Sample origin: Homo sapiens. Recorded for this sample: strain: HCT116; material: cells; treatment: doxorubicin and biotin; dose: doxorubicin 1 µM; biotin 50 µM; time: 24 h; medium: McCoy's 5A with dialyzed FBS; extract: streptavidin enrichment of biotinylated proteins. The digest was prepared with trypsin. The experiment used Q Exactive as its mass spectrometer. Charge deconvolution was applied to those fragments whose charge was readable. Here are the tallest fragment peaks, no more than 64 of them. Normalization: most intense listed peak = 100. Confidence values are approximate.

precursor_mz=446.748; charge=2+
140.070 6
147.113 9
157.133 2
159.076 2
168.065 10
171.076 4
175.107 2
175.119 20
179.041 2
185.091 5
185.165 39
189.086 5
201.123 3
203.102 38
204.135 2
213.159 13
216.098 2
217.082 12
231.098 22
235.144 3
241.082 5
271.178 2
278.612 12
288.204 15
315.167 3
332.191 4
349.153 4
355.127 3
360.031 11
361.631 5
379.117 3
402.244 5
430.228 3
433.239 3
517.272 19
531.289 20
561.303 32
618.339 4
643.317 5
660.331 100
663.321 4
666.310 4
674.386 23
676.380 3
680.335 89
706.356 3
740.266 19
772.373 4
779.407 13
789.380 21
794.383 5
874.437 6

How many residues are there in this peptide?
The peptide is 8 residues long.

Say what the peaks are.
147.113 y1 | 185.165 a2 | 204.135 y2 | 213.159 b2 | 315.167 y3-NH3 | 332.191 y3 | 349.153 int(YGQ) | 517.272 y5 | 561.303 b5 | 680.335 y6 | 779.407 y7

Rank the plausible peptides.
IVYGQQGK
Certainty: 0.99